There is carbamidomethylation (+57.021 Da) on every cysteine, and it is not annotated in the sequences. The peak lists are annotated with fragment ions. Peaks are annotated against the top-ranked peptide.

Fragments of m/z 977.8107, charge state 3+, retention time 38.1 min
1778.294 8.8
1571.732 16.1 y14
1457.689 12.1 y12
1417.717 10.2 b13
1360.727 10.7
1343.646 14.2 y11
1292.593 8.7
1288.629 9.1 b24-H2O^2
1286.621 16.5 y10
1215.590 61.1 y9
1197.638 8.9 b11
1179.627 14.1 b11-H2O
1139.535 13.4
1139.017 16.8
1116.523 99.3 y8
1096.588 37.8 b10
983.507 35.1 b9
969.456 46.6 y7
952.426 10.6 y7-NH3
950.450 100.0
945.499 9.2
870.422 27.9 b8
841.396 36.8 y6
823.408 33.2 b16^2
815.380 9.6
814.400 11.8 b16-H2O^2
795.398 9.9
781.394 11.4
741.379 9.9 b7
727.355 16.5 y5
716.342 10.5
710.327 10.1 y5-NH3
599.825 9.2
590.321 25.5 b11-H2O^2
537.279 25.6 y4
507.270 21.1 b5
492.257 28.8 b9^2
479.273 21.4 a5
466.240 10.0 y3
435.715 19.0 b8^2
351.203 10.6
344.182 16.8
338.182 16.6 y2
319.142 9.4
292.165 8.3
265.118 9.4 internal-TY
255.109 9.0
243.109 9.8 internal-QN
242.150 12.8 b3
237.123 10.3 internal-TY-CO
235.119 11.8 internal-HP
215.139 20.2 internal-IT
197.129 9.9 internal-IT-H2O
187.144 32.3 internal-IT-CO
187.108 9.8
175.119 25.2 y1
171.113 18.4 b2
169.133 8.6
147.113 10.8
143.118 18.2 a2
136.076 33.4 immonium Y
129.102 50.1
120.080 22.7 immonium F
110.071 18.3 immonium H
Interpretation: AVAQHPHELITYGGNGAVFQNW(+3.99)AQYR
Certainty: fairly high, 90%
PTMs: oxidation to kynurenine on W22; Backbone bonds with an ion: 22 of 25; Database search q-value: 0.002; From protein: Urocanate hydratase (hutU, A0A2A6EE48); Protein positions: 116-141; Order not fixed by the main ion series: A1-V2, Q4-H5, P6-H7

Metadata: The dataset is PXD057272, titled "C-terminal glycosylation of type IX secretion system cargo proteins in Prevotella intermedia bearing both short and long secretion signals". The sample material stems from Prevotella intermedia ATCC 25611 = DSM 20706. Enzyme used for proteolysis: trypsin. The experiment used Orbitrap Fusion Lumos as its mass spectrometer.